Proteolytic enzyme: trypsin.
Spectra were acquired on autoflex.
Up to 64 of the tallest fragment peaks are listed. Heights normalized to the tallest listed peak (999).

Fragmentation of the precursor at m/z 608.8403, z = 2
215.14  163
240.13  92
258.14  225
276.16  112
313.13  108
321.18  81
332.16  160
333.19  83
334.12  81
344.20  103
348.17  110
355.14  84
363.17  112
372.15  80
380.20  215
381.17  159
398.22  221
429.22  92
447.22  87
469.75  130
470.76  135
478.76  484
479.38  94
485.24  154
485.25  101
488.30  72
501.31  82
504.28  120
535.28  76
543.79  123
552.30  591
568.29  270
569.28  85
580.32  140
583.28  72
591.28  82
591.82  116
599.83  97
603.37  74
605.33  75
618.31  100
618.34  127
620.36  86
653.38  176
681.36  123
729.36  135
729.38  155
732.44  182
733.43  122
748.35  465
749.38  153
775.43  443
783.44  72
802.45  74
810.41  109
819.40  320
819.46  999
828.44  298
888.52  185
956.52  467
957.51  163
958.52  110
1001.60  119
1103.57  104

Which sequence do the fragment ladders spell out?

For the precursor at m/z 608.8403 in charge state 2+, the neutral mass is 1215.666 Da.

From the C-terminus, the y series, with water plus one proton (19.018) as its origin:
y2 276.16: +257.14 = a gap consistent with E + K, or R + T
y4 488.30: +212.14 = a gap consistent with L/I + V
y6 732.44: +244.14 = a gap consistent with F + P, or L/I + M
y7 819.46: +87.02 = S
y8 956.52: +137.06 = H
y9 1103.57: +147.05 = F
From the last y ion to the intact peptide (MH+): 113.10 = L/I

b ions read from the N-terminal end; the starting point is a proton (1.007):
b? 398.22: +397.21 = a gap (residues unknown)
b? 485.25: +87.03 = S
b? 729.38: +244.13 = a gap consistent with F + P, or L/I + M
b? 828.44: +99.06 = V
End of the b ladder to MH+ - H2O: 370.22 = a gap (residues unknown)

Given the precursor mass, the b ion at 828.44 and the y ion at 276.16 break bonds that are 113.08 apart: L/I

That gives LFHS<gap 244.13>VL<gap 257.14>; these steps do not settle the rest. L = Leu or Ile.

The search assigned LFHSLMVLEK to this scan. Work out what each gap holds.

244.13 Da is LM, whose residues add up to 244.125.
257.14 Da is EK, whose residues add up to 257.138.
The whole peptide comes to 1215.669 Da, against 1215.666 measured.

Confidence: firm, 99%
Matched peaks: 258.14 -> y2-H2O+, 276.16 -> y2+, 380.20 -> b3-H2O+, 398.22 -> b3+, 478.76 -> y8++, 485.25 -> b4+, 488.30 -> y4+, 543.79 -> y9-NH3++, 552.30 -> y9++, 580.32 -> b5-H2O+, 599.83 -> parent-H2O++, 729.38 -> b6+, 732.44 -> y6+, 802.45 -> y7-NH3+, 819.46 -> y7+, 828.44 -> b7+, 956.52 -> y8+, 1103.57 -> y9+